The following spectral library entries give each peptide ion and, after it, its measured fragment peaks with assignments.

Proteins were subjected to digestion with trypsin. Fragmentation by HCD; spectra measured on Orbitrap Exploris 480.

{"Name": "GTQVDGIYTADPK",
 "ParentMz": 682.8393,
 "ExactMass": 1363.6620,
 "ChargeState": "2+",
 "ions": [[101.071,767,"immonium Q"],[101.079,39],[102.055,45],[110.072,54],[113.071,72],[120.081,44],[129.066,82],[129.102,122,"y1-H2O"],[131.082,135,"a2"],[136.076,58,"immonium Y"],[141.066,435,"b2-H2O"],[143.117,30],[147.113,104,"y1"],[158.092,89],[159.076,158,"b2"],[173.129,71],[175.119,96],[183.113,80],[185.128,49],[185.165,59],[186.087,32],[200.139,141,"int QV-CO"],[201.123,76],[211.107,44],[212.103,53,"int TQ-H2O"],[213.160,32],[215.138,54],[226.118,35],[226.154,98,"y2-H2O"],[228.135,71,"int QV"],[230.114,65,"int TQ"],[241.129,56],[243.136,33],[244.165,999,"y2"],[269.124,708,"b3-H2O"],[269.161,45],[272.123,29,"int VDG"],[286.141,57,"int DGI"],[287.135,486,"b3"],[287.172,36],[325.150,34],[330.165,33],[343.163,76,"int QVD"],[358.209,56,"a4"],[359.193,80,"y3"],[368.192,48,"b4-H2O"],[383.157,77],[386.204,120,"b4"],[390.166,40],[412.159,34],[430.230,80,"y4"],[451.180,147,"int YTAD"],[468.247,64],[483.222,46,"b5-H2O"],[496.239,56],[518.256,30],[531.275,206,"y5"],[564.260,34],[585.298,44],[594.801,83,"y11-H2O 2+"],[599.291,42],[600.296,43],[603.275,40],[611.278,71],[617.323,42],[618.298,94],[621.286,65],[653.327,100,"b7-H2O"],[654.319,87],[665.322,38],[674.306,35],[694.341,487,"y6"],[718.308,41],[736.316,145],[748.324,46],[797.947,36],[807.428,95,"y7"],[817.382,52],[827.399,35],[828.398,62],[835.385,149],[848.467,58],[861.408,41],[864.445,467,"y8"],[945.428,122],[946.444,39],[953.419,41],[961.479,42],[962.461,30],[979.471,990,"y9"],[981.495,32],[1060.540,33],[1078.542,574,"y10"],[1080.482,37],[1103.532,29],[1121.513,43,"b11"],[1122.530,40],[1189.565,68,"y11-NH3"],[1190.552,34],[1206.632,39]]}
Estimated probability: 99%

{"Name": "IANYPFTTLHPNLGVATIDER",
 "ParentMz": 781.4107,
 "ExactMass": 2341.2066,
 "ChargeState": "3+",
 "ions": [[101.071,15],[110.071,44,"immonium H"],[120.081,18,"immonium F"],[129.102,26],[130.087,15],[136.076,106,"immonium Y"],[147.113,36],[157.133,223,"a2"],[173.129,34],[175.120,47,"y1"],[185.128,309,"b2"],[186.087,84,"int AN"],[201.122,29],[212.103,23,"int PN"],[217.135,55,"int PF-CO"],[226.119,19],[230.113,20],[233.092,26],[240.134,18],[245.129,31,"int PF"],[250.118,278,"int NY-CO"],[254.150,25],[260.196,16],[271.176,15,"a3"],[275.174,19],[278.113,62,"int NY"],[299.171,666,"b3"],[303.170,23],[304.119,16],[304.161,284,"y2"],[321.155,18],[346.174,26,"int PFT"],[349.149,41,"int ANY"],[352.199,16,"int TLH"],[355.162,17],[377.146,20],[407.191,177],[417.212,59],[419.190,17,"y3"],[429.213,23],[434.239,233,"a4"],[445.211,18,"b4-NH3"],[447.222,40,"int PFTT"],[453.243,18,"int TTLH"],[462.234,107,"b4"],[496.217,21],[532.301,22],[542.301,39],[560.309,49,"int PFTTL"],[592.818,42,"y11 2+"],[600.312,21],[601.302,15],[627.668,26],[633.319,27,"y5"],[652.350,27,"y12-H2O 2+"],[652.833,15,"y12-NH3 2+"],[661.349,68,"y12 2+"],[669.370,71],[679.351,23],[697.366,231,"int PFTTLH"],[704.358,71,"y6"],[729.911,24],[768.414,49,"y14 2+"],[772.390,18],[772.876,20],[777.391,80],[779.419,49],[803.423,21,"y7"],[818.936,88,"y15 2+"],[843.965,48],[849.434,18],[860.443,108,"y8"],[892.474,136,"y16 2+"],[900.509,25],[931.990,41,"y17-H2O 2+"],[932.980,32],[940.996,999,"y17 2+"],[957.525,50],[973.522,26,"y9"],[974.477,37],[1013.535,19,"y18-H2O 2+"],[1018.527,15],[1021.550,40,"b9"],[1022.531,150,"y18 2+"],[1027.519,21],[1028.490,16],[1062.586,35],[1071.046,22,"y19-NH3 2+"],[1071.549,32,"y19-NH3 2+ iso1"],[1072.075,37],[1079.558,145,"y19 2+"],[1087.561,31,"y10"],[1106.568,38,"y20-NH3 2+"],[1115.074,84,"y20 2+"],[1120.547,25],[1121.054,37],[1184.625,566,"y11"],[1321.682,148,"y12"],[1434.756,29,"y13"],[1577.830,80]]}
Estimated probability: 99%